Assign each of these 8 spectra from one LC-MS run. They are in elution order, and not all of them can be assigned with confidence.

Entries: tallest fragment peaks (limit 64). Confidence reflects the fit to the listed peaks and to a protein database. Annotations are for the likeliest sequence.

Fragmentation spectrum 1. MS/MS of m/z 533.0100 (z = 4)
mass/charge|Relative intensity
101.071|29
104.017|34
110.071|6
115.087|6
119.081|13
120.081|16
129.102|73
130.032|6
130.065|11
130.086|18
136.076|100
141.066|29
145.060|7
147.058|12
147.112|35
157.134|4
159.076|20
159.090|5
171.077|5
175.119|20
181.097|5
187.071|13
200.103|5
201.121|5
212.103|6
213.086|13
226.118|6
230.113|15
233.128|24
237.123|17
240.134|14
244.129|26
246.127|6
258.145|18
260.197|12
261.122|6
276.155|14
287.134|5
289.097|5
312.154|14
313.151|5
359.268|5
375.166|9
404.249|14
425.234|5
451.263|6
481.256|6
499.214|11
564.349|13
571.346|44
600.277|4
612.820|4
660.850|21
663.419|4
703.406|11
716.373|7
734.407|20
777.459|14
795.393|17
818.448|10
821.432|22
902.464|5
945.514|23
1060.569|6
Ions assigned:
m/z 147.112: y1
m/z 276.155: y2
m/z 404.249: y3
m/z 703.406: y5
m/z 1060.569: y8
m/z 660.850: y10^2
m/z 187.071: b2
m/z 129.102: y1-H2O
m/z 130.086: y1-NH3
m/z 258.145: y2-H2O
m/z 499.214: b5-H2O
m/z 159.076: a2
m/z 375.166: internal PYN
m/z 101.071: imm. Q
m/z 136.076: imm. Y
m/z 159.090: imm. W
Proposed peptide: ADTQTYQ[+0.9840]PYNKDWIKEK
Confidence: leaning, 80%
Other contenders: ADTQ[+0.9840]TYQPYNKDWIKEK - doubtful, 10%; ADTQTYQPYNKDWIKEK as its M+1 isotope - doubtful, 5%
Protein match: Enhancer of rudimentary homolog (ERH, P84090)
Species: Homo sapiens
Measured neutral mass: 2128.011 Da

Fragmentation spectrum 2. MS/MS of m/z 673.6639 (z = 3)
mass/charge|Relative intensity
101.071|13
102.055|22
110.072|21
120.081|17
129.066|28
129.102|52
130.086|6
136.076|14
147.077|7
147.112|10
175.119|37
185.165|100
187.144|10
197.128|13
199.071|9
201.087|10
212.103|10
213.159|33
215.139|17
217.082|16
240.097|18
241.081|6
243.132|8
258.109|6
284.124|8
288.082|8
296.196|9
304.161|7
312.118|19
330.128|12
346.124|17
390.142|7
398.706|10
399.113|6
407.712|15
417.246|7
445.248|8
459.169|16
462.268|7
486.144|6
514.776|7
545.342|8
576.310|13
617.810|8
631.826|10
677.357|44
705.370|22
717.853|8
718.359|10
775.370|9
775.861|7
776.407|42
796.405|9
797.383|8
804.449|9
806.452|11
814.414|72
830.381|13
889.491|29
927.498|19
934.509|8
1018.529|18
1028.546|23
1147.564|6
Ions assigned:
m/z 175.119: y1
m/z 462.268: y4
m/z 576.310: y5
m/z 677.357: y6
m/z 814.414: y7
m/z 407.712: y7^2
m/z 927.498: y8
m/z 1028.546: y9
m/z 514.776: y9^2
m/z 631.826: y11^2
m/z 717.853: y13^2
m/z 775.370: y14^2
m/z 213.159: b2
m/z 796.405: y7-H2O
m/z 797.383: y7-NH3
m/z 398.706: y7-H2O^2
m/z 830.381: y15-H2O^2
m/z 185.165: a2
m/z 187.144: internal TI-CO
m/z 197.128: internal TI-H2O
m/z 215.139: internal TI
m/z 240.097: internal EQ-H2O
m/z 243.132: internal IE
m/z 258.109: internal EQ
m/z 288.082: internal N[+0.9840]GD
m/z 101.071: imm. Q
m/z 102.055: imm. E
m/z 110.072: imm. H
m/z 120.081: imm. F
m/z 718.359: y13^2 iso1
Proposed peptide: VIEQN[+0.9840]GDSFTIHTNSSLR
Confidence: confident, 98%
Other contenders: -
Protein match: Retinoid-binding protein 7 (RBP7, Q96R05)
Species: Homo sapiens
Measured neutral mass: 2017.970 Da

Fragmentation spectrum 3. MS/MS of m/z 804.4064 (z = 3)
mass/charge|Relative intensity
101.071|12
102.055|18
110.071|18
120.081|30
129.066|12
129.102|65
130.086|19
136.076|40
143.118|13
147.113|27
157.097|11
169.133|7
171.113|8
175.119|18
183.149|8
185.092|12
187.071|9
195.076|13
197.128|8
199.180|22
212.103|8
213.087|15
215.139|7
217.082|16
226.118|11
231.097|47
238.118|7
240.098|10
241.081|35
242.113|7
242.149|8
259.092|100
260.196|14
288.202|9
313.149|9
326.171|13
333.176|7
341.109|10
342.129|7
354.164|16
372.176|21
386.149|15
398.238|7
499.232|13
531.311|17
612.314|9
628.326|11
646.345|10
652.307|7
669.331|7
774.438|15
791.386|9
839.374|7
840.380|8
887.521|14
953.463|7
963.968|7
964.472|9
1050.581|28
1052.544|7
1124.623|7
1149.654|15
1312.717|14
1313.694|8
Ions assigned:
m/z 147.113: y1
m/z 260.196: y2
m/z 531.311: y5
m/z 646.345: y6
m/z 774.438: y7
m/z 887.521: y8
m/z 1050.581: y9
m/z 1149.654: y10
m/z 1312.717: y11
m/z 963.968: y17^2
m/z 259.092: b2
m/z 372.176: b3
m/z 129.102: y1-H2O
m/z 130.086: y1-NH3
m/z 628.326: y6-H2O
m/z 241.081: b2-H2O
m/z 354.164: b3-H2O
m/z 102.055: a1
m/z 231.097: a2
m/z 143.118: internal IG-CO
m/z 171.113: internal IG
m/z 187.071: internal GE
m/z 101.071: imm. Q
m/z 136.076: imm. Y
m/z 964.472: y17^2 iso1
Proposed peptide: EEIIGN[+0.9840]GEQQYVYLKDGDVIK
Confidence: leaning, 80%
Other contenders: EEIIGNGEQ[+0.9840]QYVYLKDGDVIK - doubtful, 10%; EEIIGNGEQQ[+0.9840]YVYLKDGDVIK - doubtful, 10%
Positional isomers that this scan does not fully resolve.
Protein match: Endoribonuclease LACTB2 (LACTB2, Q53H82)
Species: Homo sapiens
Measured neutral mass: 2410.197 Da

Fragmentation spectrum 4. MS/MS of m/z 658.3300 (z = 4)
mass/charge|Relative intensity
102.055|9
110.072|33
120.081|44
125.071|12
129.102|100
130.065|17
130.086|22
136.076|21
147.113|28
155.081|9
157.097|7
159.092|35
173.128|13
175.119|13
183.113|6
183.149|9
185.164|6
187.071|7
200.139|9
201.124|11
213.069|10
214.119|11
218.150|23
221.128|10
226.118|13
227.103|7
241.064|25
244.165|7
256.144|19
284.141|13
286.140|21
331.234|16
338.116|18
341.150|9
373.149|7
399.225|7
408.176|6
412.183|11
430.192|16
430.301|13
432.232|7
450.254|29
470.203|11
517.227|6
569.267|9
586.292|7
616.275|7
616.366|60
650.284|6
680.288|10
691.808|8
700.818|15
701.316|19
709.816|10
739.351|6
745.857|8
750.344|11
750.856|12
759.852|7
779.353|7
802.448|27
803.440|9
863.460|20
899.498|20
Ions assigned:
m/z 147.113: y1
m/z 218.150: y2
m/z 331.234: y3
m/z 430.301: y4
m/z 616.366: y6
m/z 802.448: y7
m/z 899.498: y8
m/z 450.254: y8^2
m/z 430.192: b4
m/z 517.227: b5
m/z 680.288: b6
m/z 779.353: b7
m/z 709.816: b13^2
m/z 129.102: y1-H2O
m/z 130.086: y1-NH3
m/z 200.139: y2-H2O
m/z 201.124: y2-NH3
m/z 412.183: b4-H2O
m/z 650.284: b12-H2O^2
m/z 700.818: b13-H2O^2
m/z 750.344: b14-H2O^2
m/z 187.071: internal GE
m/z 256.144: internal PW-CO
m/z 284.141: internal PW
m/z 286.140: internal GEV
m/z 373.149: internal WGE
m/z 399.225: internal GEVL
m/z 470.203: internal PWGE
m/z 569.267: internal PWGEV
m/z 102.055: imm. E
m/z 110.072: imm. H
m/z 136.076: imm. Y
m/z 159.092: imm. W
m/z 701.316: b13-H2O^2 iso1
Proposed peptide: DDKASYVAWGHSTVVN[+0.9840]PWGEVLAK
Confidence: tentative, 50%
Other contenders: DDKASYVAWGHSTVVNPWGEVLAK as its M+1 isotope - tentative, 45%
Deamidation and a 13C precursor both add about 1 Da.
Protein match: Omega-amidase NIT2 (NIT2, Q9NQR4)
Species: Homo sapiens
Measured neutral mass: 2629.291 Da

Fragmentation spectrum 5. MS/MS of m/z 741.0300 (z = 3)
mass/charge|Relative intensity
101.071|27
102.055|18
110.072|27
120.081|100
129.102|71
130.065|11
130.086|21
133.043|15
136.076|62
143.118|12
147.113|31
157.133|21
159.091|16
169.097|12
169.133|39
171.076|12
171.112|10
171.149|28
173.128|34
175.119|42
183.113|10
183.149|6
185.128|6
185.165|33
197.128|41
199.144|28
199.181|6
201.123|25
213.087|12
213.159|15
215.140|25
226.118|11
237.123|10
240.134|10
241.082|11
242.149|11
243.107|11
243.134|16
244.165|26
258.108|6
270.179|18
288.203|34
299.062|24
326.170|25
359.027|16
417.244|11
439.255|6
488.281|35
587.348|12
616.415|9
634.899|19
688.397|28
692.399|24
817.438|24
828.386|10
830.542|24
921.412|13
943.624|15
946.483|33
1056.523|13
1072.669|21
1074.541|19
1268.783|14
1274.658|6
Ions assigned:
m/z 175.119: y1
m/z 288.203: y2
m/z 417.244: y3
m/z 488.281: y4
m/z 587.348: y5
m/z 688.397: y6
m/z 817.438: y7
m/z 946.483: y8
m/z 1074.541: y9
m/z 1274.658: y11
m/z 243.134: b2
m/z 1056.523: y9-H2O
m/z 215.140: a2
m/z 101.071: imm. Q
m/z 102.055: imm. E
m/z 120.081: imm. F
Proposed peptide: IEDGNNFGVSIQEETVAELR as its M+1 isotope
Confidence: leaning, 70%
Other contenders: IEDGN[+0.9840]NFGVSIQEETVAELR - doubtful, 10%; IEDGNN[+0.9840]FGVSIQEETVAELR - doubtful, 10%
Protein match: Proteasome activator complex subunit 3 (PSME3, P61289)
Species: Homo sapiens
Measured neutral mass: 2220.068 Da (M+1 peak)

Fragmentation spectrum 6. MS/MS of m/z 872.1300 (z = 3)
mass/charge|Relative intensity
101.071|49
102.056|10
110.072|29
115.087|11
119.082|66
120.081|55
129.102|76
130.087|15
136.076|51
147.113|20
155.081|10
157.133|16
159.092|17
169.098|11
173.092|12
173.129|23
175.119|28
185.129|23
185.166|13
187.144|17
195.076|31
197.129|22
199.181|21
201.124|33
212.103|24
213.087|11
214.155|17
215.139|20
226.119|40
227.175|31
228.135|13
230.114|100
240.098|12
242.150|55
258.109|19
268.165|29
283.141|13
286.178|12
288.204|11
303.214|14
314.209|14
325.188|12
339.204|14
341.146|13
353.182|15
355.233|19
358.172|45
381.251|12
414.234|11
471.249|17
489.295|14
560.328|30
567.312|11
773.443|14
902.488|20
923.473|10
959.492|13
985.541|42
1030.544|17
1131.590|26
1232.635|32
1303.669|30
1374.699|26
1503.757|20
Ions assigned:
m/z 147.113: y1
m/z 303.214: y2
m/z 489.295: y3
m/z 560.328: y4
m/z 773.443: y6
m/z 902.488: y7
m/z 1030.544: y8
m/z 1131.590: y9
m/z 1232.635: y10
m/z 1303.669: y11
m/z 1374.699: y12
m/z 1503.757: y13
m/z 959.492: y17^2
m/z 230.114: b2
m/z 358.172: b3
m/z 129.102: y1-H2O
m/z 130.087: y1-NH3
m/z 212.103: b2-H2O
m/z 213.087: b2-NH3
m/z 341.146: b3-NH3
m/z 567.312: b5-NH3
m/z 268.165: internal LAT-H2O
m/z 286.178: internal LAT
m/z 355.233: internal QLL
m/z 101.071: imm. Q
m/z 102.056: imm. E
m/z 159.092: imm. W
Proposed peptide: TQQLLLATLQ[+0.9840]EAATTQENVAWRK
Confidence: leaning, 70%
Other contenders: TQQLLLATLQEAATTQENVAWRK as its M+1 isotope - doubtful, 30%
Deamidation and a 13C precursor both add about 1 Da.
Protein match: Ubiquinol-cytochrome-c reductase complex assembly factor 3 (UQCC3, Q6UW78)
Species: Homo sapiens
Measured neutral mass: 2613.368 Da

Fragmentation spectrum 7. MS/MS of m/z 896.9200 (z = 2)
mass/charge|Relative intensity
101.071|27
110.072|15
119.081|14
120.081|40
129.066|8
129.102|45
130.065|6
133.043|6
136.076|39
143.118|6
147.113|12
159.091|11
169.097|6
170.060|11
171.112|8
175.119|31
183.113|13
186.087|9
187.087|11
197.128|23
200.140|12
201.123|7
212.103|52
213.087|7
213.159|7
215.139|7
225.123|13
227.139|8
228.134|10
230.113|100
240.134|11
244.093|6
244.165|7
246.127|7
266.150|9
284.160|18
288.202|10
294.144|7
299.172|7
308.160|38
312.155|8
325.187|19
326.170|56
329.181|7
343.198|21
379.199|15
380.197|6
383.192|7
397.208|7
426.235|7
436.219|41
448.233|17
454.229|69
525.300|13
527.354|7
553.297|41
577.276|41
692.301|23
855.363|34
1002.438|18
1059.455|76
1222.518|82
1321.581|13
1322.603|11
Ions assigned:
m/z 175.119: y1
m/z 288.202: y2
m/z 448.233: y3
m/z 577.276: y4
m/z 692.301: y5
m/z 855.363: y6
m/z 1002.438: y7
m/z 1059.455: y8
m/z 1222.518: y9
m/z 1321.581: y10
m/z 343.198: b3
m/z 225.123: b2-NH3
m/z 325.187: b3-H2O
m/z 326.170: b3-NH3
m/z 454.229: b4-NH3
m/z 553.297: b5-NH3
m/z 101.071: a1
m/z 197.128: internal IT-H2O
m/z 200.140: internal QV-CO
m/z 212.103: internal TQ-H2O
m/z 215.139: internal IT
m/z 228.134: internal QV
m/z 230.113: internal TQ
m/z 329.181: internal TQV
m/z 120.081: imm. F
m/z 133.043: imm. C(cam)
m/z 136.076: imm. Y
Proposed peptide: QITQVYGFYDEC[+57.0215]LR as its M+1 isotope
Confidence: leaning, 80%
Other contenders: QITQ[+0.9840]VYGFYDEC[+57.0215]LR - doubtful, 10%
Deamidation and a 13C precursor both add about 1 Da.
Measured neutral mass: 1791.825 Da (M+1 peak)

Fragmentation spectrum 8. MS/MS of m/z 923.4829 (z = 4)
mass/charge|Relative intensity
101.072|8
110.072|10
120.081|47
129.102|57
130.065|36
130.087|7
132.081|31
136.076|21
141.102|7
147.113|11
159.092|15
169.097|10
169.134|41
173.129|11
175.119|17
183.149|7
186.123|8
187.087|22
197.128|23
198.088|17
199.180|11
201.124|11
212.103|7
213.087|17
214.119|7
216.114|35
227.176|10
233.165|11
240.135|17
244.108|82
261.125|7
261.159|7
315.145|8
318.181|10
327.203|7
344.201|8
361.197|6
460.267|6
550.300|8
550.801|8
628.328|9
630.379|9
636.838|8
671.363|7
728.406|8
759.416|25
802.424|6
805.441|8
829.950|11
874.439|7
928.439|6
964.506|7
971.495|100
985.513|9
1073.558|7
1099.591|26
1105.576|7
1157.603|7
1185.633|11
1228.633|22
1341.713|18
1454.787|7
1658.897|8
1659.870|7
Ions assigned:
m/z 175.119: y1
m/z 361.197: y2
m/z 460.267: y3
m/z 630.379: y5
m/z 759.416: y6
m/z 874.439: y7
m/z 971.495: y8
m/z 1099.591: y9
m/z 550.300: y9^2
m/z 1228.633: y10
m/z 1341.713: y11
m/z 671.363: y11^2
m/z 1658.897: y14
m/z 829.950: y14^2
m/z 244.108: b2
m/z 315.145: b3
m/z 216.114: a2
m/z 141.102: internal AP-CO
m/z 169.097: internal AP
m/z 169.134: internal PV-CO
m/z 173.129: internal SI-CO
m/z 197.128: internal PV
m/z 199.180: internal LL-CO
m/z 201.124: internal SI
m/z 213.087: internal PD
m/z 227.176: internal LL
m/z 233.165: internal FL-CO
m/z 261.125: internal LM[+15.9949]
m/z 261.159: internal FL
m/z 318.181: internal GFL
m/z 728.406: internal PVFLDR
m/z 101.072: imm. Q
m/z 120.081: imm. F
m/z 159.092: imm. W
m/z 550.801: y9^2 iso1
Proposed peptide: GWAPVFLDREQSISLM[+15.9949]SVGFLLEKPDEAVVWR
Confidence: fairly confident, 90%
Other contenders: -
Protein match: Cytosolic Fe-S cluster assembly factor NUBP2 (NUBP2, Q9Y5Y2)
Species: Homo sapiens
Measured neutral mass: 3689.902 Da

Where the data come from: Species: Homo sapiens. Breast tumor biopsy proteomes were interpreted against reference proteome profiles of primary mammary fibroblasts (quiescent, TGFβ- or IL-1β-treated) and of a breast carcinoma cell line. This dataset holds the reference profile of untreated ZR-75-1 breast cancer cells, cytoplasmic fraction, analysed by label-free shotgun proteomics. Recorded for this sample: strain: ZR-75-1; material: cultured breast cancer cells; health: breast carcinoma cell line; method: label-free LC-MS/MS, Q Exactive. Digestion was done with trypsin. For these spectra the fragmentation method was HCD.